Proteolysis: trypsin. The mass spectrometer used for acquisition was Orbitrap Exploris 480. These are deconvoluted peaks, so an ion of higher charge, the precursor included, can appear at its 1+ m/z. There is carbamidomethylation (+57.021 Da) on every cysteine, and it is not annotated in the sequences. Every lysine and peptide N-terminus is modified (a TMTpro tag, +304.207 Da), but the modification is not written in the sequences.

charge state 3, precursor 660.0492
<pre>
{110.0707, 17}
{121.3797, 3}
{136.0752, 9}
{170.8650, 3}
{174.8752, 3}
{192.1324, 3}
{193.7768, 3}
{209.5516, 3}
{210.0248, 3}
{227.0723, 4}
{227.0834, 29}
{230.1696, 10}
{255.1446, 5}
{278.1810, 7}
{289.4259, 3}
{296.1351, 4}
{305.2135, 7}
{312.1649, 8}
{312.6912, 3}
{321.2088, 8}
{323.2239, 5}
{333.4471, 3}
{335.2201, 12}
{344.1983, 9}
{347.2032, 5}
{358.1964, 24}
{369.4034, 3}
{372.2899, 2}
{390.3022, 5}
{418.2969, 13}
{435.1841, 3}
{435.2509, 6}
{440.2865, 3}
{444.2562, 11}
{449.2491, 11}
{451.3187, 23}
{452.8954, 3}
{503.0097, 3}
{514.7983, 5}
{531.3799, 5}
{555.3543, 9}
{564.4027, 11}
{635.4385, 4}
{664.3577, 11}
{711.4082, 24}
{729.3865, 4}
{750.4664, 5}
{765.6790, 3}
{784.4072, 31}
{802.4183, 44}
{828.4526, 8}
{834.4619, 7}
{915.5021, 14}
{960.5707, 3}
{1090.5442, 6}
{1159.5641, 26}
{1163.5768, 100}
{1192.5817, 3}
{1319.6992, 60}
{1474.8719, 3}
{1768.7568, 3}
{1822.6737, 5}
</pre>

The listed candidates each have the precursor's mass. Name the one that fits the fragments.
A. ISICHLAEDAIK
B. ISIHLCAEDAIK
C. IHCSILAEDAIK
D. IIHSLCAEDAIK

IHCSILAEDAIK, candidate C.

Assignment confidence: very strong, 99%
Peak labels:
- 802.42: b4+
- 784.41: b4-H2O+
- 358.20: b3++
- 451.32: y1+
- 110.07: immonium H
- 915.50: b5+
- 418.30: b1+
- 564.40: y2+
- 449.25: b5-H2O++
- 555.35: b2+
- 278.18: b2++
- 305.21: intact tag
- 390.30: a1+
- 750.47: y4+
- 514.80: b6++
- 635.44: y3+